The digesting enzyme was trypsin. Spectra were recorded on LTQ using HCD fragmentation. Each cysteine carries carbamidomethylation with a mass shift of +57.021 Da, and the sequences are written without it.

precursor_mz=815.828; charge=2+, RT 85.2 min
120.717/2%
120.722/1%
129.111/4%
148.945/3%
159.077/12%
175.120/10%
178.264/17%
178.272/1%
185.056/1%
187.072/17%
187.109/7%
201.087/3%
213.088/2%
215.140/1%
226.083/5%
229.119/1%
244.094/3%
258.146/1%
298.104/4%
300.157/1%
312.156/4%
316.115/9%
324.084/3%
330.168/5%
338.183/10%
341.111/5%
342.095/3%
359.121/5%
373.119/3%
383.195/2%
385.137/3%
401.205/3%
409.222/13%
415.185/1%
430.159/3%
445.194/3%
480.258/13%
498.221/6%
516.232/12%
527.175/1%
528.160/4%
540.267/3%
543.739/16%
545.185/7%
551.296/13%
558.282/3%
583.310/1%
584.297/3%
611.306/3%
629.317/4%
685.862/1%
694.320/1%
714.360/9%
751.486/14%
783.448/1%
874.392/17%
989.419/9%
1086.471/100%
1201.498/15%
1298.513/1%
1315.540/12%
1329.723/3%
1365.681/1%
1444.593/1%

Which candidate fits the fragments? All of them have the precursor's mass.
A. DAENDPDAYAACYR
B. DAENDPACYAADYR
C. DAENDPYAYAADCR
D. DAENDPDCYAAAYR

D, DAENDPDCYAAAYR.

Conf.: 99%
What each peak is:
  175.120 y1
  338.183 y2
  409.222 y3
  480.258 y4
  551.296 y5
  714.360 y6
  874.392 y7
  989.419 y8
  1086.471 y9
  543.739 y9++
  1201.498 y10
  1315.540 y11
  1444.593 y12
  187.072 b2
  316.115 b3
  430.159 b4
  545.185 b5
  1298.513 y11-NH3
  298.104 b3-H2O
  527.175 b5-H2O
  528.160 b5-NH3
  159.077 a2
  201.087 int(AE)
  213.088 int(DP)
  226.083 int(EN-H2O)
  244.094 int(EN)
  341.111 int(END-H2O)
  359.121 int(END)
  373.119 int(PDC)